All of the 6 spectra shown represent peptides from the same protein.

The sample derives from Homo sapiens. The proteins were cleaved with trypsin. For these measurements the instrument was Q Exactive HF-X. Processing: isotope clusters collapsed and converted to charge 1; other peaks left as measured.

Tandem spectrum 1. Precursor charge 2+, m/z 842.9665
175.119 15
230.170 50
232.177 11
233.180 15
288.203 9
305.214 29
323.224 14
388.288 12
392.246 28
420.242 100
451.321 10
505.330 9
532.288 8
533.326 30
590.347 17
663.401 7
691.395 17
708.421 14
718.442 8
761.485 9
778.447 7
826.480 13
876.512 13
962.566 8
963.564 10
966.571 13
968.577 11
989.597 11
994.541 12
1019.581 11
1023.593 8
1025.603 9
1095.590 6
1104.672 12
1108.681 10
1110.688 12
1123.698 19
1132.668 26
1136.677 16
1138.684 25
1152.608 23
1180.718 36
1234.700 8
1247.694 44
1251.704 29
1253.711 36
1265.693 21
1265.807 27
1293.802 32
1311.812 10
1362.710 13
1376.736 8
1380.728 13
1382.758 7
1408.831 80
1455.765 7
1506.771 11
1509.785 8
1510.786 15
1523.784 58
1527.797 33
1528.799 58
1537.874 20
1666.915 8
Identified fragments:
mz,ion
420.242,b1
1408.831,b8
1180.718,b6
1293.802,b7
533.326,b2
305.214,whole tag
392.246,a1
1265.807,a7
1152.608,y8
1265.693,y9
1537.874,b9
1123.698,b5
691.395,b4
590.347,b3
994.541,y6
505.330,a2
718.442,internal K[TMTpro]GLN[Deamidated]
663.401,a4
1095.590,y7
Proposed peptide: [TMTpro]-DIGTK[TMTpro]GLN[Deamidated]EE
Probability: 99%

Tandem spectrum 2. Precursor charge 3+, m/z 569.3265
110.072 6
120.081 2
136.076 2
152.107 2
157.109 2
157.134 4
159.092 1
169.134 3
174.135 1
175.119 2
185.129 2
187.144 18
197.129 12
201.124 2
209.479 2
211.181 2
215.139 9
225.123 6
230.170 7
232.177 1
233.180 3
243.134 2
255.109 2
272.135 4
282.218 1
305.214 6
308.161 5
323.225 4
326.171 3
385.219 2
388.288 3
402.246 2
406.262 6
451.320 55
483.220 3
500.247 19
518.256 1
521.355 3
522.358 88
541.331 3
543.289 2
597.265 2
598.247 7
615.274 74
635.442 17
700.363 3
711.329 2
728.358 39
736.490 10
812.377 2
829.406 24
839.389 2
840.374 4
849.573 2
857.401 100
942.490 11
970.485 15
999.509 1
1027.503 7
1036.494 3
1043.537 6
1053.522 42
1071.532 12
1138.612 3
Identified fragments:
mz,ion
857.401,b7
522.358,y2
615.274,b5
451.320,y1
1053.522,b9-H2O
728.358,b6
829.406,a7
500.247,b4
187.144,internal LT-CO
635.442,y3
970.485,b8
197.129,internal LT-H2O
1071.532,b9
942.490,a8
736.490,y4
215.139,internal LT
598.247,b5-NH3
225.123,internal LE-H2O
1043.537,a9
305.214,whole tag
272.135,b2
840.374,b7-NH3
157.134,internal LA-CO
483.220,b4-NH3
700.363,a6
385.219,b3
255.109,b2-NH3
185.129,internal LA
243.134,internal LE
711.329,b6-NH3
597.265,b5-H2O
839.389,b7-H2O
849.573,y5
Proposed peptide: RDIDDLELTLAK[TMTpro]
Probability: 99%

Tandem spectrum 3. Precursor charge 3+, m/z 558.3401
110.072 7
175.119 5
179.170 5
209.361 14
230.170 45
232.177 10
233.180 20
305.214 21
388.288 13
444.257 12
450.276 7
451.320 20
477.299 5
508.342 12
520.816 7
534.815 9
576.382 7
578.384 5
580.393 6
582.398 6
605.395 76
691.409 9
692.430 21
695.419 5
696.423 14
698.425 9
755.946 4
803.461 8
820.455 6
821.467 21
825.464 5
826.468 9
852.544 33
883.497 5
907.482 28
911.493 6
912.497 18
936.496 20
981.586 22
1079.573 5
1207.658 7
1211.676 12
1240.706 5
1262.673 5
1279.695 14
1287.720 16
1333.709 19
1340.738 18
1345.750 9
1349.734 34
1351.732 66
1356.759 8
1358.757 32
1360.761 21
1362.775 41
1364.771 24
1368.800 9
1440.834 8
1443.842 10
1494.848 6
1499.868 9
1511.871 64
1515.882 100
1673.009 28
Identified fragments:
mz,ion
605.395,y3
852.544,b2
1673.009,precursor
981.586,b3
305.214,whole tag
692.430,y4
821.467,y5
936.496,y6
451.320,y1
508.342,y2
534.815,b4++
803.461,y5-H2O
Proposed peptide: [TMTpro]-K[TMTpro]DQ[Deamidated]SPGK[TMTpro]
Probability: 99%

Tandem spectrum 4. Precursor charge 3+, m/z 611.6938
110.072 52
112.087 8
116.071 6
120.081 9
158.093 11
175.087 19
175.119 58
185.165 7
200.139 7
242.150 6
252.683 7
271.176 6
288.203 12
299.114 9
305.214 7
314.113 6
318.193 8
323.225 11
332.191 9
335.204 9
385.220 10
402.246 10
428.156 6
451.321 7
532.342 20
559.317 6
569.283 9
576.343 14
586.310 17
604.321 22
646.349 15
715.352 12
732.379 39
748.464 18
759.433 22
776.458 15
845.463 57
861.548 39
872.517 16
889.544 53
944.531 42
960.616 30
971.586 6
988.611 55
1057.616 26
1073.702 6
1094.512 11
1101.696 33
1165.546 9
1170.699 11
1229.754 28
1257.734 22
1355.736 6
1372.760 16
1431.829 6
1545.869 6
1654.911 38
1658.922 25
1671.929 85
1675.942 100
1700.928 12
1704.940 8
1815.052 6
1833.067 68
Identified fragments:
mz,ion
1833.067,precursor
175.119,y1
845.463,y6
988.611,b6
889.544,b5
944.531,y7
732.379,y5
861.548,a5
1101.696,b7
960.616,a6
1229.754,b8
1057.616,y8
759.433,b4-NH3
1257.734,y10
604.321,y4
748.464,a4
586.310,y4-H2O
1372.760,y11
872.517,b5-NH3
776.458,b4
646.349,b3-NH3
576.343,b2
715.352,y5-NH3
288.203,y2
1170.699,y9
158.093,y1-NH3
402.246,y3
385.220,y3-NH3
332.191,b3++
112.087,imm. R-NH3
305.214,whole tag
559.317,b2-NH3
1545.869,b10
971.586,b6-NH3
242.150,internal IQ
271.176,y2-NH3
1073.702,a7
1431.829,b9
1355.736,y11-NH3
Proposed peptide: [TMTpro]-RDSLLVIQW[Oxidation]NIR
Probability: 90%

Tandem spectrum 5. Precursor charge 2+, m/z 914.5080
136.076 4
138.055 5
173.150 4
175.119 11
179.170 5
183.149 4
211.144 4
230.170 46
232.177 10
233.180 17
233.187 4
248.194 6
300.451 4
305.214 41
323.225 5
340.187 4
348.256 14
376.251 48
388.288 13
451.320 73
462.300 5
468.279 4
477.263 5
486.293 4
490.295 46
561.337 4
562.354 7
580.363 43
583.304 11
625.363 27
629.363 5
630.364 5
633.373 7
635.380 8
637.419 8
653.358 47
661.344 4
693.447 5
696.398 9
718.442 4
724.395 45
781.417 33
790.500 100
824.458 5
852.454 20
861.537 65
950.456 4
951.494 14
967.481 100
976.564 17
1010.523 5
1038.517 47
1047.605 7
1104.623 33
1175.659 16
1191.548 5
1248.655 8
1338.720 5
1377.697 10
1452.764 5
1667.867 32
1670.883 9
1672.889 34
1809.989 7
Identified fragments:
mz,ion
967.481,b7
790.500,y4
451.320,y1
861.537,y5
376.251,b1
653.358,b3
1038.517,b8
490.295,b2
724.395,b4
580.363,y2
305.214,whole tag
1104.623,y8
781.417,b5
625.363,a3
852.454,b6
976.564,y6
1175.659,y9
348.256,a1
1377.697,b11
696.398,a4
1248.655,b10
562.354,y2-H2O
1047.605,y7
824.458,a6
1010.523,a8
693.447,y3
462.300,a2
1338.720,y10
1452.764,y11
340.187,internal PIE
950.456,b7-NH3
136.076,imm. Y
211.144,internal PI
183.149,internal PI-CO
Proposed peptide: [TMTpro]-ANYAGADAPIEK[TMTpro]
Probability: 99%

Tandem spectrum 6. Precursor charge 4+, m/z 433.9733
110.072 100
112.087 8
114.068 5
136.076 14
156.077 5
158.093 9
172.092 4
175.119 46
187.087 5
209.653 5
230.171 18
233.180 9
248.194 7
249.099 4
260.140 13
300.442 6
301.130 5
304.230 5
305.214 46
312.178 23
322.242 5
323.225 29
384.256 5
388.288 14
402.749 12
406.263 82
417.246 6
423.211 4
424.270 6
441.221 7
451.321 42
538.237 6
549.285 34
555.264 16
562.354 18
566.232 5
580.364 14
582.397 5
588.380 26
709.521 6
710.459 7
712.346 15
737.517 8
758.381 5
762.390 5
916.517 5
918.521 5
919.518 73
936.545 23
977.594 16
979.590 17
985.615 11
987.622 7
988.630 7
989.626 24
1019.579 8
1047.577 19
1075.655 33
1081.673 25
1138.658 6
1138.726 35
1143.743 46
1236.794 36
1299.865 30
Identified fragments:
mz,ion
110.072,imm. H
919.518,b5
175.119,y1
305.214,whole tag
312.178,y2
1047.577,b6
555.264,y4
402.749,b4++
158.093,y1-NH3
112.087,imm. R-NH3
1019.579,a6
441.221,y3
538.237,y4-NH3
423.211,y3-H2O
Proposed peptide: [TMTpro]-RTLEDQMNEHR
Probability: 99%

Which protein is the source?
Myosin-7 (MYH7, P12883).